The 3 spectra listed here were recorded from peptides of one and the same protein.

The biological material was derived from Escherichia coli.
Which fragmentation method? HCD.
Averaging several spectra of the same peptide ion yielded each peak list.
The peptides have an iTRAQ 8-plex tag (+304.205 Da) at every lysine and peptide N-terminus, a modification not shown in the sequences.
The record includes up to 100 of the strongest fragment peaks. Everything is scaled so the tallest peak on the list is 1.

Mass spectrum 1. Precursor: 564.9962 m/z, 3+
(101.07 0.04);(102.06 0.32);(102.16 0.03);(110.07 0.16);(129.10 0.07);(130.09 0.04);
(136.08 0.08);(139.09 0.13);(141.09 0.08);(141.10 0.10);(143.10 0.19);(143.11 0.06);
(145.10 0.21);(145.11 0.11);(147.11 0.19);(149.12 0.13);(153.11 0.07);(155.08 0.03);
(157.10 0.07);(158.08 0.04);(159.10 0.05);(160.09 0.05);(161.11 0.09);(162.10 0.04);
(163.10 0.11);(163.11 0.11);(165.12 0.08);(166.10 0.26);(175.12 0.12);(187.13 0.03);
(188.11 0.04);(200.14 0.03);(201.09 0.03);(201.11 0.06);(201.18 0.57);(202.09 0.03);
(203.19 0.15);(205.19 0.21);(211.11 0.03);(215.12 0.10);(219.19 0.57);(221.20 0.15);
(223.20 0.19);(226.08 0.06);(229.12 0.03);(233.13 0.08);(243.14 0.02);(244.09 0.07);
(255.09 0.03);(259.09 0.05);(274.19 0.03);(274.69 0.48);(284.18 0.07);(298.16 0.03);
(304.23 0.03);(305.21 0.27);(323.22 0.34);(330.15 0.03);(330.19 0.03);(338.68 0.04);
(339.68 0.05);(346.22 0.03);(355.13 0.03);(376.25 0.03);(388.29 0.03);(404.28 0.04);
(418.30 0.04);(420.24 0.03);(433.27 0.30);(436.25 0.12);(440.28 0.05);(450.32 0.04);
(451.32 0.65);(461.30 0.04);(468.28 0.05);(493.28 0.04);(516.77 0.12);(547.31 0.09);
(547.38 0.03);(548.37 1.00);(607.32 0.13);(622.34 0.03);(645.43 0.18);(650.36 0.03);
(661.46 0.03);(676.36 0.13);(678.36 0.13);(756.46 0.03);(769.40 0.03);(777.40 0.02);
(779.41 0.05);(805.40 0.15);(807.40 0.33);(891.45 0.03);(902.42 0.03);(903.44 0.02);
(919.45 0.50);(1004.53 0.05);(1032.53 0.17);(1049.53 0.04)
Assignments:
548.37 → y2
451.32 → y1
919.45 → b5
274.69 → y2++
102.06 → Imm-E
433.27 → b1
305.21 → cleaved tag
1032.53 → b6
805.40 → b4
676.36 → b3
1004.53 → a6
101.07 → Imm-Q
891.45 → a5
661.46 → y3
902.42 → b5-NH3
777.40 → a4
903.44 → b5-NH3 13C
Candidates, best first:
1) QNEENLLPK, probability 99%

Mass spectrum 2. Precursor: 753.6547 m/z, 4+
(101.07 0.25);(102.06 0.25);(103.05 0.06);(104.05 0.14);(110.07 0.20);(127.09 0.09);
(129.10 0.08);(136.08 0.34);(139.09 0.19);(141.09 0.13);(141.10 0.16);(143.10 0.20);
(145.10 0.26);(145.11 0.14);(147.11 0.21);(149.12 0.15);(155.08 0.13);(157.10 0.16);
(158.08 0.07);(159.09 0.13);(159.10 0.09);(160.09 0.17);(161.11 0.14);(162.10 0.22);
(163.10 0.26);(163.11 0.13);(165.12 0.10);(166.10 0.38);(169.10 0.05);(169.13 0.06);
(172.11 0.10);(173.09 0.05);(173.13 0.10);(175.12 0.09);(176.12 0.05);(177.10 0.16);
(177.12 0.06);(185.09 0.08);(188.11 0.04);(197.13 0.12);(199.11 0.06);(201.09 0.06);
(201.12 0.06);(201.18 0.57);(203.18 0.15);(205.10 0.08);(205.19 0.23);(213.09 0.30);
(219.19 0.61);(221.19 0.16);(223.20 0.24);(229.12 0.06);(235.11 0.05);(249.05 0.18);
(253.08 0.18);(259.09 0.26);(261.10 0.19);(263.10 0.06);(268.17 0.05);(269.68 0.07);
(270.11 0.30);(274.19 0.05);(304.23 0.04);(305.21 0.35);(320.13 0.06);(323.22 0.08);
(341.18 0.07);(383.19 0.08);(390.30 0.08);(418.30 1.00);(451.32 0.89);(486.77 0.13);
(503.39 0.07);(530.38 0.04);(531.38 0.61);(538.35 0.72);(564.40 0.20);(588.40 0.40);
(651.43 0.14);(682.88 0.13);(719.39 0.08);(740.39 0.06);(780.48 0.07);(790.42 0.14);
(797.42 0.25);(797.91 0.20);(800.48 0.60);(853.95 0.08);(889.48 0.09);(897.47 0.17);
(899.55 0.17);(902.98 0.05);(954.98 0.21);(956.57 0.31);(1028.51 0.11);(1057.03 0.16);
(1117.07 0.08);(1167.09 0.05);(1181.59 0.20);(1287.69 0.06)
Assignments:
418.30 → b1
451.32 → y1
538.35 → y2
531.38 → b2
800.48 → b5
588.40 → b3
305.21 → cleaved tag
956.57 → b7
270.11 → internal GPD
797.42 → y11++
102.06 → Imm-E
954.98 → y14++
797.91 → y11++ 13C
897.47 → y13++
899.55 → b6
1057.03 → y16++
104.05 → Imm-M
651.43 → y3
682.88 → y9++
1028.51 → y15++
390.30 → a1
853.95 → y12++
383.19 → internal LGPD
269.68 → y2++
503.39 → a2
780.48 → y4
1287.69 → b10-H2O
320.13 → internal GFD
740.39 → y10++
268.17 → internal LGP
Candidates, best first:
1) LLGPDVGFDSINDRPMAEELSK, probability 99%

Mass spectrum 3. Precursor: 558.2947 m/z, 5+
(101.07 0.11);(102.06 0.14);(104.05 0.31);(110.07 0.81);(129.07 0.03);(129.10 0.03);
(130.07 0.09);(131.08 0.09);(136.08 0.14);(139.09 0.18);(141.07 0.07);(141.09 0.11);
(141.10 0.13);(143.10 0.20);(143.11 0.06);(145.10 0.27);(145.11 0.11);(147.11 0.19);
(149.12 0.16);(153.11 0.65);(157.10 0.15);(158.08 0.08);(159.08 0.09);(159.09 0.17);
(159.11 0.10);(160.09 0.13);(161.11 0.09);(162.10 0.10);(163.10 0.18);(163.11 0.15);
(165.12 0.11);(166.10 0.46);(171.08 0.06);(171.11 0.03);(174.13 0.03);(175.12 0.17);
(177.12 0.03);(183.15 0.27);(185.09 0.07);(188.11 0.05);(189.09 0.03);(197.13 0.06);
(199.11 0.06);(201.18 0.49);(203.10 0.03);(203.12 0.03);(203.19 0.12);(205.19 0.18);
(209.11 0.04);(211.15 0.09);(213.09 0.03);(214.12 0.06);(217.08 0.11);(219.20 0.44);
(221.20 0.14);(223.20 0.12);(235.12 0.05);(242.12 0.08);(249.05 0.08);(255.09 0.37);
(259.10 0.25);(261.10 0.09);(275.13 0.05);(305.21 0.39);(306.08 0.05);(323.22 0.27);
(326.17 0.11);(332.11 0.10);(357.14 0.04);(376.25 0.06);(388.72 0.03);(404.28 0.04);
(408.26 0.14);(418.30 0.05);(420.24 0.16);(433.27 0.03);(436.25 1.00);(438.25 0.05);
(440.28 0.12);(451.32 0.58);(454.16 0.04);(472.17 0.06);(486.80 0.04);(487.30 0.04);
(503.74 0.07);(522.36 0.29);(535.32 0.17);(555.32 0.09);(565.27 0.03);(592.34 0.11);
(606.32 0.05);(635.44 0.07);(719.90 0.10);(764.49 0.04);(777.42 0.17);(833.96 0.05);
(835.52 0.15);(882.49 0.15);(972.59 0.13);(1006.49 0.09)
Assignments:
436.25 → b1
110.07 → Imm-H
451.32 → y1
305.21 → cleaved tag
104.05 → Imm-M
522.36 → y2
777.42 → y11++
535.32 → b2
882.49 → y13++
835.52 → y5
408.26 → a1
102.06 → Imm-E
972.59 → y6
326.17 → internal DPI
592.34 → b3
332.11 → internal TDD
719.90 → y10++
555.32 → y7++
1006.49 → b7-H2O
635.44 → y3
833.96 → y12++
764.49 → y4
487.30 → y6++ 13C
486.80 → y6++
Candidates, best first:
1) MVGTTDDPIDSLEHHAEIAK, probability 99%

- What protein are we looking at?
  Uronate isomerase (uxaC, P0A8G3).

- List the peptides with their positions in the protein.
  MVGTTDDPIDSLEHHAEIAK (153-172), LLGPDVGFDSINDRPMAEELSK (311-332), QNEENLLPK (337-345).

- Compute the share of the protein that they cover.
  51 of 470 residues covered (11%).